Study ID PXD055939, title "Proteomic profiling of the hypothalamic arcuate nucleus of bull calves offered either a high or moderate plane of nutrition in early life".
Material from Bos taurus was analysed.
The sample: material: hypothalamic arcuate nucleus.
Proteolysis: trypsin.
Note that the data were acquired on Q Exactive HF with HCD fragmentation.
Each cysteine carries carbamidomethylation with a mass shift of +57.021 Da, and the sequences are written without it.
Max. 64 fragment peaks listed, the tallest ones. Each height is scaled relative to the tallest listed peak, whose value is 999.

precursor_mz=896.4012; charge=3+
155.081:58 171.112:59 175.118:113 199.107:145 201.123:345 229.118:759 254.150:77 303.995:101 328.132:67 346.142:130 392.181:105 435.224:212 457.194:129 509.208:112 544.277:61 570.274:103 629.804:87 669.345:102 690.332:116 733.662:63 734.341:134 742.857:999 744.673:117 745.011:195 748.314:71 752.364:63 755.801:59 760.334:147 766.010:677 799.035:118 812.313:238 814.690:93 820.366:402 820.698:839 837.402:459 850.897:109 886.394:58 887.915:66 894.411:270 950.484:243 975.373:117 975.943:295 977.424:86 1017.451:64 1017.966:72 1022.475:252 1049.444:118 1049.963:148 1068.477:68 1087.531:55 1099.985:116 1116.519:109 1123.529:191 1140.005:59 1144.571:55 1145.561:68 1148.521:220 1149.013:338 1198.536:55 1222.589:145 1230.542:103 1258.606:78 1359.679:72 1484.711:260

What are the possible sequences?
#1 VEYPTM[+15.9949]YSTDPENGHIFNCIQR, probability 0.99

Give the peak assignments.
  175.118 y1+
  690.332 y5+
  837.402 y6+
  950.484 y7+
  1087.531 y8+
  544.277 y8++
  1144.571 y9+
  1258.606 y10+
  629.804 y10++
  1484.711 y12+
  742.857 y12++
  850.897 y14++
  894.411 y15++
  975.943 y16++
  1049.444 y17++
  1099.985 y18++
  1148.521 y19++
  766.010 y19+++
  229.118 b2+
  392.181 b3+
  820.366 y6-NH3+
  734.341 y12-NH3++
  1140.005 y19-NH3++
  201.123 a2+
  171.112 PT-CO internal
  199.107 PT internal
  328.132 PTM[+15.9949]-H2O internal
  346.142 PTM[+15.9949] internal
  509.208 YPTM[+15.9949] internal
  1149.013 y19++ M+1